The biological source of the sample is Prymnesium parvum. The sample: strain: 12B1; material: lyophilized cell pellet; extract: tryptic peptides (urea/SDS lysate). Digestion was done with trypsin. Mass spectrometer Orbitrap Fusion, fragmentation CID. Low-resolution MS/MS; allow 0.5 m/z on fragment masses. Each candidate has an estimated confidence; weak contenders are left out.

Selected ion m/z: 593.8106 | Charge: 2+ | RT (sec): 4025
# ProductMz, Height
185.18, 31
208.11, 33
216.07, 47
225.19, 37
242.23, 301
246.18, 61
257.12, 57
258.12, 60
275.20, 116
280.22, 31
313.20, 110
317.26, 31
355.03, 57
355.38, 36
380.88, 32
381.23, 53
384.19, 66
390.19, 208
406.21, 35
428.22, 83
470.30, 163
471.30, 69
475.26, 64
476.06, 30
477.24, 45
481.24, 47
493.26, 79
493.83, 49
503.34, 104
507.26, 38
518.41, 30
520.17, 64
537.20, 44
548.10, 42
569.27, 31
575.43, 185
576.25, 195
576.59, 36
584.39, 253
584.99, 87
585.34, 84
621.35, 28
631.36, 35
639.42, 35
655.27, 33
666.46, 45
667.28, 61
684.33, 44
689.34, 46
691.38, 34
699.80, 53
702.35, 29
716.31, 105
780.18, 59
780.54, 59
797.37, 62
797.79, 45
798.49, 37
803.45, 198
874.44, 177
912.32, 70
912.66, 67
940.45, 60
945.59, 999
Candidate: LQAANWIDQK
Match confidence: confident, 99%
PTMs: none
Theoretical neutral mass: 1185.6142 Da
Bond coverage: 7 of 9
Observed mass: 1185.607 Da
Stretches of unproven order: L1-Q2, Q9-K10
Explained peaks: 275.20 (y2), 390.19 (y3), 503.34 (y4), 689.34 (y5), 803.45 (y6), 874.44 (y7), 945.59 (y8), 242.23 (b2), 313.20 (b3), 384.19 (b4), 684.33 (b6), 797.37 (b7), 258.12 (y2-NH3), 225.19 (b2-NH3), 481.24 (b5-NH3), 667.28 (b6-NH3), 470.30 (a5), 584.99 (precursor-H2O++)